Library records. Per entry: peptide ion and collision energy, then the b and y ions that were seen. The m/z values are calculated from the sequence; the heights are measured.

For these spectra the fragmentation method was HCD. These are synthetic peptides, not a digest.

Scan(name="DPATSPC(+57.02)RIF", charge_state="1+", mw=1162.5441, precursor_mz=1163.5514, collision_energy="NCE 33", peaks={692.355: (2, "y5"), 779.387: (2, "y6"), 885.388: (2, "b8"), 1048.524: (100, "y9")})

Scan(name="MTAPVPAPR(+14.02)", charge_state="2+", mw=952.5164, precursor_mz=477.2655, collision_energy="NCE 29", peaks={189.135: (2, "y1"), 227.642: (12, "y4++"), 233.095: (11, "b2"), 277.176: (2, "y5++"), 286.187: (2, "y2"), 304.133: (3, "b3"), 325.703: (12, "y6++"), 357.224: (2, "y3"), 361.221: (5, "y7++"), 401.185: (2, "b4"), 454.277: (100, "y4"), 553.346: (8, "y5"), 650.398: (80, "y6"), 721.436: (25, "y7"), 822.483: (11, "y8")})

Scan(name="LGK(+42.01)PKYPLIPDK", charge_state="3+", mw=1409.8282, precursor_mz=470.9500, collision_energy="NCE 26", peaks={147.113: (13, "y1"), 171.113: (6, "b2"), 180.100: (3, "y3++"), 262.140: (7, "y2"), 283.687: (2, "b5++"), 341.218: (29, "b3"), 341.710: (57, "y6++"), 359.193: (100, "y3"), 365.218: (14, "b6++"), 413.745: (27, "b7++"), 423.242: (8, "y7++"), 438.271: (2, "b4"), 470.287: (15, "b8++"), 472.277: (29, "y4"), 487.289: (4, "y8++"), 526.829: (4, "b9++"), 535.816: (53, "y9++"), 566.366: (6, "b5"), 585.361: (12, "y5"), 620.869: (17, "y10++"), 649.379: (100, "y11++"), 682.413: (46, "y6"), 729.429: (26, "b6"), 826.482: (3, "b7"), 845.477: (12, "y7"), 939.566: (36, "b8"), 973.572: (1, "y8"), 1052.650: (3, "b9"), 1070.625: (10, "y9")})

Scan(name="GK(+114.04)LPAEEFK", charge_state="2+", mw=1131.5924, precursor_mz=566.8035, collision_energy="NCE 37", peaks={147.113: (12, "y1"), 294.181: (18, "y2"), 300.167: (18, "b2"), 360.682: (2, "y6++"), 413.251: (17, "b3"), 423.224: (8, "y3"), 552.266: (11, "y4"), 623.304: (12, "y5"), 720.356: (100, "y6"), 833.440: (38, "y7")})

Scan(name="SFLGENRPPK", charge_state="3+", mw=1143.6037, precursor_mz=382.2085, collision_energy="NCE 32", peaks={147.113: (9, "y1"), 171.113: (15, "y3++"), 235.108: (24, "b2"), 244.166: (15, "y2"), 306.185: (7, "y5++"), 341.218: (25, "y3"), 370.706: (7, "y6++"), 399.217: (43, "y7++"), 455.759: (32, "y8++"), 497.319: (10, "y4"), 611.362: (43, "y5"), 740.405: (18, "y6"), 797.426: (100, "y7"), 910.510: (2, "y8")})

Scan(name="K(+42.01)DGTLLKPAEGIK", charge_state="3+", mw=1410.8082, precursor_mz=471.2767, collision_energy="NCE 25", peaks={147.113: (11, "y1"), 286.140: (15, "b2"), 307.679: (37, "y6++"), 317.218: (8, "y3"), 343.161: (2, "b3"), 371.727: (10, "y7++"), 399.740: (2, "b7++"), 428.269: (3, "y8++"), 444.209: (6, "b4"), 446.261: (2, "y4"), 448.266: (1, "b8++"), 484.811: (5, "y9++"), 517.298: (7, "y5"), 535.334: (3, "y10++"), 548.306: (2, "b10++"), 557.293: (13, "b5"), 563.845: (60, "y11++"), 576.817: (4, "b11++"), 614.351: (100, "y6"), 621.359: (73, "y12++"), 633.359: (1, "b12++"), 670.377: (16, "b6"), 742.446: (9, "y7"), 798.472: (3, "b7"), 855.530: (3, "y8"), 1152.626: (3, "b11")})

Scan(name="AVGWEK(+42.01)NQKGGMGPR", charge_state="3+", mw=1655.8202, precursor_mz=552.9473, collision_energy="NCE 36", peaks={171.113: (35, "b2"), 175.119: (10, "y1"), 228.134: (7, "b3"), 272.172: (6, "y2"), 329.193: (16, "y3"), 351.689: (3, "y7++"), 414.206: (3, "b7++"), 460.234: (7, "y4"), 472.740: (9, "y9++"), 517.255: (18, "y5"), 543.256: (6, "b5"), 557.793: (57, "y10++"), 574.277: (88, "y6"), 622.314: (57, "y11++"), 702.372: (40, "y7"), 715.354: (18, "y12++"), 743.865: (100, "y13++"), 830.430: (27, "y8"), 944.473: (52, "y9"), 1114.579: (27, "y10"), 1243.621: (21, "y11")})